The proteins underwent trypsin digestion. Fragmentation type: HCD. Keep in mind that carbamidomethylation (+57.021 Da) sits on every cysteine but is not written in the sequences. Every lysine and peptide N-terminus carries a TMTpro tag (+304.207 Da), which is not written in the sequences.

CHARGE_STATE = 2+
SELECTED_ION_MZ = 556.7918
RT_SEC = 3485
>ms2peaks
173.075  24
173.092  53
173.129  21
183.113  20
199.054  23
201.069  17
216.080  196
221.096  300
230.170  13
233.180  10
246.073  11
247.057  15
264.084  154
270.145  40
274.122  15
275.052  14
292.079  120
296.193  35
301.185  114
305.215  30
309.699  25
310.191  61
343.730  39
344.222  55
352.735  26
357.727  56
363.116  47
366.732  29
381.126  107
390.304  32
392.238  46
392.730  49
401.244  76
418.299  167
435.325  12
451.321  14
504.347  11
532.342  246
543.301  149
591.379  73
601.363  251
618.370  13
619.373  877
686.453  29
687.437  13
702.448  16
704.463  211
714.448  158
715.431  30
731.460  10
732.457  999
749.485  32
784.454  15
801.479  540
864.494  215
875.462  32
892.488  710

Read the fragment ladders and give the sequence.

The precursor appears at m/z 556.7918 with charge 2+; its neutral mass is 1111.569 Da.

Reading the b ions from the N-terminus, with a proton (1.007) as the start:
b1 418.299: +417.292 = L/I with the terminal +304.21
b2 532.342: +114.043 = N
b3 619.373: +87.031 = S
b4 732.457: +113.084 = L/I
b5 892.488: +160.031 = C(+57.02)
How far from the last b ion to MH+ minus water? 202.08 = maybe A + M, or D + S, or T + T; order not shown

Putting the steps together: LNSLC<202.08>. This is not a full sequence. Any L could be I.

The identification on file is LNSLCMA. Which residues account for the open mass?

MA accounts for the 202.08 gap (calc. 202.078).
The whole peptide comes to 1111.569 Da, against 1111.569 measured.

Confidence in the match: fairly high
Ions assigned:
221.096: y2
264.084: int CM-28
274.122: int LC
292.079: int CM
305.215: cleaved tag
363.116: y3-18
381.126: y3
390.304: a1
418.299: b1
504.347: a2
532.342: b2
591.379: a3
601.363: b3-18
619.373: b3
704.463: a4
714.448: b4-18
715.431: b4-17
732.457: b4
864.494: a5
875.462: b5-17
892.488: b5